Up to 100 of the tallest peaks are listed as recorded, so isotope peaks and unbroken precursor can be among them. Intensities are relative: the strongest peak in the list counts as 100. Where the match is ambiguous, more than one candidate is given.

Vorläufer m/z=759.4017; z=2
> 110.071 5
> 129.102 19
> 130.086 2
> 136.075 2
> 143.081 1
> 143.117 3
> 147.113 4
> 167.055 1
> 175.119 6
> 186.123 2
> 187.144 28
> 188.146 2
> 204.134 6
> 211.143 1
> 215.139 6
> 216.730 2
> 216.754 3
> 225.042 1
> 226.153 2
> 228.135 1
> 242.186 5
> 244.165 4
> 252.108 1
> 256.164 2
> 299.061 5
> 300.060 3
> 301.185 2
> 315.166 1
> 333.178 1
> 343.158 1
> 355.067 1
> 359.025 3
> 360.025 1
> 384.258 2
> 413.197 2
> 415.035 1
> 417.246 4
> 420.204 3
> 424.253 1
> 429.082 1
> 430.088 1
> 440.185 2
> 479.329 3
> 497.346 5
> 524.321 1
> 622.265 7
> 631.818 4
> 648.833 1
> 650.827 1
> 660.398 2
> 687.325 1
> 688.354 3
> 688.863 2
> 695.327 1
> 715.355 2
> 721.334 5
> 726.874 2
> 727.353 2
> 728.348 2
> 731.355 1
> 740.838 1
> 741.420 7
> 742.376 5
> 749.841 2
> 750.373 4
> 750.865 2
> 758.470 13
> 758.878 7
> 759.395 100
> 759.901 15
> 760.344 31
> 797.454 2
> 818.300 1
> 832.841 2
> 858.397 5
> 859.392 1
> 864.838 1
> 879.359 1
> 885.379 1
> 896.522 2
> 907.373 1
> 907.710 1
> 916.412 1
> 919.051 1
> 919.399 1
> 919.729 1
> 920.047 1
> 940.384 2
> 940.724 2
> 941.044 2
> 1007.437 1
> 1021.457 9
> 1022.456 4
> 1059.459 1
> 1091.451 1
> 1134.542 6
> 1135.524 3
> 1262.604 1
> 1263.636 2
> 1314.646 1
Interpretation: AALKLYHVSDSEGK, secure, 99%
Modified residues: none
Molecular formula: C67H108N18O22
Share of listed intensity explained: 51%
Bonds covered: 11 of 13
Protein: Villin-1 (Vil1, Q62468)
Position in protein: 251-264
Organism: Mus musculus
Precursor neutral mass: 1516.789 Da
Fragment ions: 147.113 y1, 204.134 y2, 333.178 y3, 420.204 y4, 622.265 y6, 721.334 y7, 858.397 y8, 1021.457 y9, 1134.542 y10, 631.818 y11++, 688.354 y12++, 143.081 b2, 256.164 b3, 384.258 b4, 497.346 b5, 660.398 b6, 797.454 b7, 896.522 b8, 1314.646 b12, 129.102 y1-H2O, 130.086 y1-NH3, 186.123 y2-H2O, 315.166 y3-H2O, 715.355 y13-NH3++, 479.329 b5-H2O, 648.833 b12-H2O++, 759.395 precursor++, 110.071 H immonium, 136.075 Y immonium, 759.901 precursor++ M+1, 1022.456 y9 M+1

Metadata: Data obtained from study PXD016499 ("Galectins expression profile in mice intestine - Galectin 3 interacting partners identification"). Species: Mus musculus. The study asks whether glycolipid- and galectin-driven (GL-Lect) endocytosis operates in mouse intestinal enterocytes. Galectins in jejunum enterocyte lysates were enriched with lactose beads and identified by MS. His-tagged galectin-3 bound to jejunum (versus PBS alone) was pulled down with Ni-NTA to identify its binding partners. Experimental condition: strain: C57BL/6; material: jejunum enterocytes. Peptides were produced with trypsin as the protease. MS/MS fragmentation: HCD.